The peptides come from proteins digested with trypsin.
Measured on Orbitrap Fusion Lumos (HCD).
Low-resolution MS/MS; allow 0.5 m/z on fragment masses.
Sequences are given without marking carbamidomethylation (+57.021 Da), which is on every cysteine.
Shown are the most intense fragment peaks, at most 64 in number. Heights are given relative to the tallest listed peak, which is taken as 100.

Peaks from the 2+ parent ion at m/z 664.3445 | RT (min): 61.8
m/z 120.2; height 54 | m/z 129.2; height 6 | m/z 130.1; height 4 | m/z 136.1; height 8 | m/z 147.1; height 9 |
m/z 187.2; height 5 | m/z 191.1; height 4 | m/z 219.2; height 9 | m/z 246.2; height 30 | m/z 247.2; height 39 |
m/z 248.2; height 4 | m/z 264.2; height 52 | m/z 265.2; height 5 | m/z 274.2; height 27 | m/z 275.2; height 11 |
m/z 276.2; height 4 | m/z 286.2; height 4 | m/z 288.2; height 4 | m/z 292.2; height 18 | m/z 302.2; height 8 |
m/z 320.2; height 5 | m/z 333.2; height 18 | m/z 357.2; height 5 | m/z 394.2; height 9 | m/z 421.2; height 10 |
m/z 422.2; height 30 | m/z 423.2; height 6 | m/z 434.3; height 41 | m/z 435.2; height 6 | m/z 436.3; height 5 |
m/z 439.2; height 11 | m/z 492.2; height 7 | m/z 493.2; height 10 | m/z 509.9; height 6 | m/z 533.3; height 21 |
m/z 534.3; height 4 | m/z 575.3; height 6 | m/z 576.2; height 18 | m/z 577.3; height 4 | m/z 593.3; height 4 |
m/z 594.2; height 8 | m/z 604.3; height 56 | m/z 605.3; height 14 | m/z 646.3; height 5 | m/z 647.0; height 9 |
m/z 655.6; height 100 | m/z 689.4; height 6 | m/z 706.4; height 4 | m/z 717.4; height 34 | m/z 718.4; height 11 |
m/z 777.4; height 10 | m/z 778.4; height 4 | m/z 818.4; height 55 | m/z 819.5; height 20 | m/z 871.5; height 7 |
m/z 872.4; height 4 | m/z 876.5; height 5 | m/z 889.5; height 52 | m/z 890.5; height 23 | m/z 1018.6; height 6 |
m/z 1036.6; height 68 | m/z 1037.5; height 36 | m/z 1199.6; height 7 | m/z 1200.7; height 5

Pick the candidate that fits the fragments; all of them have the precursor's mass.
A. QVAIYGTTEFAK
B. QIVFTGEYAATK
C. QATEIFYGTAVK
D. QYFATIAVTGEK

D, namely QYFATIAVTGEK. Ion matches (b and y): 3 for A, 4 for B, 3 for C and 14 for D.

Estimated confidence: 0.99
Peak labels: 120.2: Imm-F, 129.2: y1-H2O, 136.1: Imm-Y, 147.1: y1, 264.2: a2, 274.2: b2-H2O, 276.2: y2, 292.2: b2, 333.2: y3, 421.2: b3-H2O, 422.2: b3-NH3, 423.2: b3-NH3 13C, 434.3: y4, 435.2: y4 13C, 439.2: b3, 492.2: b4-H2O, 493.2: b4-NH3, 533.3: y5, 534.3: y5 13C, 593.3: b5-H2O, 594.2: b5-NH3, 604.3: y6, 605.3: y6 13C, 655.6: parent-H2O 2+, 706.4: b6-H2O, 717.4: y7, 718.4: y7 13C, 777.4: b7-H2O, 818.4: y8, 819.5: y8 13C, 871.5: y9-H2O, 876.5: b8-H2O, 889.5: y9, 890.5: y9 13C, 1018.6: y10-H2O, 1036.6: y10, 1037.5: y10 13C, 1199.6: y11, 1200.7: y11 13C